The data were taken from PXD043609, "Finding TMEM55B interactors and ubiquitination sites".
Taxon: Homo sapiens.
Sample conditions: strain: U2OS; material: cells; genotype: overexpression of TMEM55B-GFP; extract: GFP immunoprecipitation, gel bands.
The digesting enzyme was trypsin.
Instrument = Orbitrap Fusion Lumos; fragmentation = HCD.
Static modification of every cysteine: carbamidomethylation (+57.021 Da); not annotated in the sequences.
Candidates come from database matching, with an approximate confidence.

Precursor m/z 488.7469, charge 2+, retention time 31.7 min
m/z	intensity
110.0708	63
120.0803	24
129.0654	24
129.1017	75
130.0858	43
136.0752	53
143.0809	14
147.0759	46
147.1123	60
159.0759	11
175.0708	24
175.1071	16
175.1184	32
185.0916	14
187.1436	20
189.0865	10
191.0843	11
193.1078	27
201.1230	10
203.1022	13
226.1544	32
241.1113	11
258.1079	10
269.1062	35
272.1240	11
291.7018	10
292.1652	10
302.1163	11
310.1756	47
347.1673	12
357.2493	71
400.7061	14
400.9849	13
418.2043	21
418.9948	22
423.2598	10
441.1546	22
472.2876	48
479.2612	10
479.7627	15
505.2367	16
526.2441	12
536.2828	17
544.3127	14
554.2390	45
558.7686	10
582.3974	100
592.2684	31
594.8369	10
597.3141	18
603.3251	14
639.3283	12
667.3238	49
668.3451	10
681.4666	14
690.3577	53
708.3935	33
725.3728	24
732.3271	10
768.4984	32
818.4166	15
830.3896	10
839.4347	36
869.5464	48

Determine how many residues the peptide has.
The peptide has 8 residues.

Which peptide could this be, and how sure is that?
* HMGDILYK (prob. 90%)

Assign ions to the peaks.
immonium H = 110.07 | y1-H2O = 129.10 | y1-NH3 = 130.09 | immonium Y = 136.08 | y1 = 147.11 | a2 = 241.11 | b2 = 269.11 | y2-H2O = 292.17 | y2 = 310.18 | y3 = 423.26 | b4 = 441.15 | a5 = 526.24 | b5 = 554.24 | a6 = 639.33 | b6 = 667.32 | y6 = 708.39 | b7 = 830.39 | y7 = 839.43

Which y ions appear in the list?
y1, y2, y3, y6 and y7.

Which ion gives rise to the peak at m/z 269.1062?
The peak at m/z 269.1062 is assigned to b2, which represents the first 2 residues (HM), charge 1+.

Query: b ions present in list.
b2, b4, b5, b6 and b7.

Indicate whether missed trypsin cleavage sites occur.
There are none.